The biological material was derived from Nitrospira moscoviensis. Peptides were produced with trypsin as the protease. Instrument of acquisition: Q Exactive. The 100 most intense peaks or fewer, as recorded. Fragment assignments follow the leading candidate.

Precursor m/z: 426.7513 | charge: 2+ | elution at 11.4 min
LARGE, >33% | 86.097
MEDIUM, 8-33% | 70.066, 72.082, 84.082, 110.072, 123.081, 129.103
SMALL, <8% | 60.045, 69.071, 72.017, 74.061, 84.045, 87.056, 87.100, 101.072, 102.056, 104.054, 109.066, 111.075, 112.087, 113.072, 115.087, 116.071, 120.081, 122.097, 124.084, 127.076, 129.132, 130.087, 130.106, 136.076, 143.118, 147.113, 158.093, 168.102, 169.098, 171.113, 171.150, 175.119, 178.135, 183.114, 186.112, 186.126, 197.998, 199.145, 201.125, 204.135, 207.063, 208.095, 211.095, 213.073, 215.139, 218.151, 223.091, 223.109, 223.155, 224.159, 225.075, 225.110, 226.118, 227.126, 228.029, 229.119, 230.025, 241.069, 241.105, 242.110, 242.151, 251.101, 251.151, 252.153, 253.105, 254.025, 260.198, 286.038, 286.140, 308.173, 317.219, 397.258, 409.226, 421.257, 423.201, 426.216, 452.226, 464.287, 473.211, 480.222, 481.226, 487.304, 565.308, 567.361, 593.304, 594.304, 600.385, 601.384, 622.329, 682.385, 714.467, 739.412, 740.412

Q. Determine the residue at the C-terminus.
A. Lysine (K).

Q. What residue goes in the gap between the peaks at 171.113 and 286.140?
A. The interval measures 115.027 and matches aspartate (D), residue mass 115.027.

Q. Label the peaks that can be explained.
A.
* 84.08 = immonium K-NH3
* 86.10 = immonium L/I
* 87.10 = immonium L/I isotope
* 110.07 = immonium H
* 111.08 = immonium H isotope
* 129.10 = y1-H2O+
* 130.09 = y1-NH3+
* 130.11 = y1-H2O+ isotope
* 143.12 = a2+
* 147.11 = y1+
* 171.11 = b2+
* 223.16 = internal IH-CO
* 224.16 = internal IH-CO isotope
* 251.15 = internal IH
* 252.15 = internal IH isotope
* 260.20 = y2+
* 286.14 = b3+
* 308.17 = internal GIH
* 397.26 = y3+
* 421.26 = internal GIHL
* 423.20 = internal DGIH
* 565.31 = a6+
* 567.36 = y5+
* 593.30 = b6+
* 594.30 = b6+ isotope
* 682.39 = y6+
* 739.41 = y7+
* 740.41 = y7+ isotope

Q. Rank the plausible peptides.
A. IGDGIHLK [firm]

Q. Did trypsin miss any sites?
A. Missed sites: 0.

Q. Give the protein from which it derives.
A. Large ribosomal subunit protein bL25 (rplY, A0A0K2G7Z5), residues 155 to 162.

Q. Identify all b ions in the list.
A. b2, b3 and b6.

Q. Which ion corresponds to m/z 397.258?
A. m/z: 397.258 | Ion: y3+ | Description: the last 3 residues (HLK), charge 1+